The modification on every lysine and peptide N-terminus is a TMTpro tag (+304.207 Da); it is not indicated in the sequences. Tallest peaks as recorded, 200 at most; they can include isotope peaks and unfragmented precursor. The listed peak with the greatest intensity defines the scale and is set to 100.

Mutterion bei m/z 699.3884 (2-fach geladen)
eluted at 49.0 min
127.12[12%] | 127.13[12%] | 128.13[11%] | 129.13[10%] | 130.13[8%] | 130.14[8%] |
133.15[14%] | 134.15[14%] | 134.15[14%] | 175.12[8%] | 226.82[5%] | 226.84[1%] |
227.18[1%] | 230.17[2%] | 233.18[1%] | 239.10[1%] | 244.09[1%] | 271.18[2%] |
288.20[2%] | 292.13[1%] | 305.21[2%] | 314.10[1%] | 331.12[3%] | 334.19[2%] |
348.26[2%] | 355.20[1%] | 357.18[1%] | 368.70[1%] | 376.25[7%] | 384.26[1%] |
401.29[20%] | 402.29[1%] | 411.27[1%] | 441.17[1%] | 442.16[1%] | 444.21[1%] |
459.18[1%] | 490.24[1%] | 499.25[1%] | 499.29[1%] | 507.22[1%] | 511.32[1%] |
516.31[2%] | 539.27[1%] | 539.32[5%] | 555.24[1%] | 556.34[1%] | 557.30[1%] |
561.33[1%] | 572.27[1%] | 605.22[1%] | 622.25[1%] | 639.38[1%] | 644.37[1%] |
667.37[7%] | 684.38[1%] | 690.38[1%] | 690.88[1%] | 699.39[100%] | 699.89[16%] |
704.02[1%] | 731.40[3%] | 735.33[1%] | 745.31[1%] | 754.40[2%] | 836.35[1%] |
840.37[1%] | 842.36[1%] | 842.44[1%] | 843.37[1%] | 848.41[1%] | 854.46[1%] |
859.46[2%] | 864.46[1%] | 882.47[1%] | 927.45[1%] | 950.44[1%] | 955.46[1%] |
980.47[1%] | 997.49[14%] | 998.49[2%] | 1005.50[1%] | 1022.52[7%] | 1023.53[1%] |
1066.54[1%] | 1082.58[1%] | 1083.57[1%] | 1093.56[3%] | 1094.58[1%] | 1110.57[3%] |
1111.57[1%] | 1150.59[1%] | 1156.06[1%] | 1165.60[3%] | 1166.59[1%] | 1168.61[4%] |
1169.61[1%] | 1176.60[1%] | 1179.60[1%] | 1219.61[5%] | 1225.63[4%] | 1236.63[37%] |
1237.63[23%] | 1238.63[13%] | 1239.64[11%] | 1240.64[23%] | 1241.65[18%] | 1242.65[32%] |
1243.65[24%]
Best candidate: AYQSQDIIR
Confidence: high, 99%
Mods: only the fixed ones; Formula: C55[13C]7H101N15[15N]2O19; Mass error: -0.9 ppm; Intensity explained: 59%; Observed mass: 1396.762 Da
Explained peaks: 175.12 y1 | 288.20 y2 | 401.29 y3 | 516.31 y4 | 644.37 y5 | 731.40 y6 | 859.46 y7 | 1022.52 y8 | 376.25 b1 | 539.32 b2 | 667.37 b3 | 754.40 b4 | 882.47 b5 | 997.49 b6 | 1110.57 b7 | 271.18 y2-NH3 | 384.26 y3-NH3 | 499.29 y4-NH3 | 842.44 y7-NH3 | 1005.50 y8-NH3 | 864.46 b5-H2O | 980.47 b6-NH3 | 348.26 a1 | 511.32 a2 | 639.38 a3 | 854.46 a5 | 1082.58 a7 | 690.38 precursor-H2O^2 | 690.88 precursor-NH3^2 | 699.39 precursor^2 | 227.18 internal II | 244.09 internal QD | 292.13 internal YQ | 331.12 internal SQD | 357.18 internal QDI | 444.21 internal SQDI | 459.18 internal QSQD | 507.22 internal YQSQ | 305.21 intact tag | 127.12 reporter ion | 127.13 reporter ion | 128.13 reporter ion | 129.13 reporter ion | 130.13 reporter ion | 130.14 reporter ion | 133.15 reporter ion | 134.15 reporter ion | 134.15 reporter ion | 402.29 y3+i | 699.89 precursor^2+i | 998.49 b6+i | 1023.53 y8+i | 1111.57 b7+i

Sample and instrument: Enzyme used for proteolysis: trypsin. The spectra were recorded on Orbitrap Fusion Lumos.